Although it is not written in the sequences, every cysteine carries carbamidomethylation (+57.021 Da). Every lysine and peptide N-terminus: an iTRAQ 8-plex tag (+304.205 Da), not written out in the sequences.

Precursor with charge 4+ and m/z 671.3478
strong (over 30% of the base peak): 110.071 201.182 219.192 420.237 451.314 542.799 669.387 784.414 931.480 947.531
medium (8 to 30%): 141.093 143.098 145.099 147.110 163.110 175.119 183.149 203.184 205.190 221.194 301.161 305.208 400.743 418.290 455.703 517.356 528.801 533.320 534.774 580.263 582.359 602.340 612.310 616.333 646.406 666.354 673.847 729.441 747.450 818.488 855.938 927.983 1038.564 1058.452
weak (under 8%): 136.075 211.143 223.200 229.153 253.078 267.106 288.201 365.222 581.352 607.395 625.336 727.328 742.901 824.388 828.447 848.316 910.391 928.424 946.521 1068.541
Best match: DCFNSVEGQQLQHEVGVK, probability 0.60
Observed mass: 2681.362 Da
Identified fragments: 110.07 = immonium H; 451.31 = y(1); 420.24 = b(1); 305.21 = intact tag; 818.49 = y(5)-NH3; 580.26 = b(2); 828.45 = y(12) 2+; 727.33 = b(3); 910.39 = b(5)-H2O; 607.40 = y(3); 928.42 = b(5)

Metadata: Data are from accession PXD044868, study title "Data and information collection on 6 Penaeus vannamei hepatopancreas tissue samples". The sample analysed here came from Penaeus vannamei. Protease: trypsin. The instrument used was Q Exactive HF.